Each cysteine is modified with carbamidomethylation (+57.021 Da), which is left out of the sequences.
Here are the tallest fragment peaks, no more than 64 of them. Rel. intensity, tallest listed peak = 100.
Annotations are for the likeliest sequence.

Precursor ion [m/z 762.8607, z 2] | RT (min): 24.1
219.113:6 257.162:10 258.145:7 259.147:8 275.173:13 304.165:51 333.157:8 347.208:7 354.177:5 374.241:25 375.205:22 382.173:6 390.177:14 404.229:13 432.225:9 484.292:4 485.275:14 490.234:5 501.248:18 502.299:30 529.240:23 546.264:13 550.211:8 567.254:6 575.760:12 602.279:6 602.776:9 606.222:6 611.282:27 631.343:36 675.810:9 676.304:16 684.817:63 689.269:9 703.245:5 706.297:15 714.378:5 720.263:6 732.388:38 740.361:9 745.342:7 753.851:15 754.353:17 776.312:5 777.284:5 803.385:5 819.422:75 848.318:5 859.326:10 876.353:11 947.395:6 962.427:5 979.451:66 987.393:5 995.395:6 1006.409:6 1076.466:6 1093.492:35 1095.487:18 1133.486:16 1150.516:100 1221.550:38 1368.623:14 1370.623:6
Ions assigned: 219.113 internal FA, 257.162 y2-H2O, 258.145 y2-NH3, 275.173 y2, 304.165 b3, 347.208 a4, 374.241 y3, 375.205 b4, 390.177 internal FAGN, 404.229 a5, 432.225 b5, 484.292 y4-H2O, 485.275 y4-NH3, 490.234 y8++, 502.299 y4, 529.240 b6-NH3, 546.264 b6, 567.254 y10-NH3++, 575.760 y10++, 602.279 y11-H2O++, 602.776 y11-NH3++, 611.282 y11++, 631.343 y5, 675.810 y12-H2O++, 676.304 y12-NH3++, 684.817 y12++, 689.269 b7-NH3, 706.297 b7, 714.378 y6-H2O, 732.388 y6, 753.851 precursor-H2O++, 754.353 precursor-NH3++, 776.312 b8-NH3, 819.422 y7, 962.427 y8-NH3, 979.451 y8, 1076.466 y9-NH3, 1093.492 y9, 1150.516 y10, 1221.550 y11, 1368.623 y12
Top candidate: GVFAGNCSTEQVQK
Reliability: high
PTMs: only the fixed ones
Mass error: +2.0 ppm
Share of listed intensity explained: 83%
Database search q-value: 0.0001
Residues the ladder does not order: G1-V2, Q13-K14

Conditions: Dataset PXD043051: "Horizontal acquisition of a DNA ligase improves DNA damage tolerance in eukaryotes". The sample under study is from Adineta vaga. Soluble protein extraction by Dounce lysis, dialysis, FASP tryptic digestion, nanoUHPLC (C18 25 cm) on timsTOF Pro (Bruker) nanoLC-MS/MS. The sample: material: whole animal soluble protein extract. The digestion used trypsin. The instrument in this experiment was timsTOF Pro.